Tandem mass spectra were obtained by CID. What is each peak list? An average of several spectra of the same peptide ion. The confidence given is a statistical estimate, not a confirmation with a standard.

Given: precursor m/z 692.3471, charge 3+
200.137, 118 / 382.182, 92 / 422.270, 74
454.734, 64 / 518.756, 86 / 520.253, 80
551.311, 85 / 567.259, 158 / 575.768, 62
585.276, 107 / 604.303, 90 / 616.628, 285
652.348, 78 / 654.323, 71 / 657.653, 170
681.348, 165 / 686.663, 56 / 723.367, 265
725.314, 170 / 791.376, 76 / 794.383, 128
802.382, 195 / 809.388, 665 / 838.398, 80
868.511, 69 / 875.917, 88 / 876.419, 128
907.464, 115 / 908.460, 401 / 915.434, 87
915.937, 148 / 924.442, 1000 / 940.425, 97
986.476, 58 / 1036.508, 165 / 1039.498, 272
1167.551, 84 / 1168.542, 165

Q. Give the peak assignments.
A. a(2) at 200.137, internal PFH at 382.182, y(3) at 422.270, y(7)²⁺ at 454.734, b(9)²⁺ at 518.756, y(8)²⁺ at 520.253, y(4) at 551.311, internal PFHAN at 567.259, b(10)-NH3²⁺ at 575.768, y(15)³⁺ at 616.628, y(16)³⁺ at 654.323, parent-NH3³⁺ at 686.663, y(6)-H2O at 791.376, b(7) at 794.383, y(13)²⁺ at 802.382, y(6) at 809.388, y(14)²⁺ at 875.917, y(14)²⁺ 13C at 876.419, b(8) at 907.464, y(7) at 908.460, y(15)-H2O²⁺ at 915.434, y(15)-NH3²⁺ at 915.937, y(15)²⁺ at 924.442, b(9) at 1036.508, y(8) at 1039.498, b(10) at 1167.551, y(9) at 1168.542

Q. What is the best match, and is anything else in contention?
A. NLPFHANIEMVEEEFKK
Est. probability: 0.99
Also possible: none in contention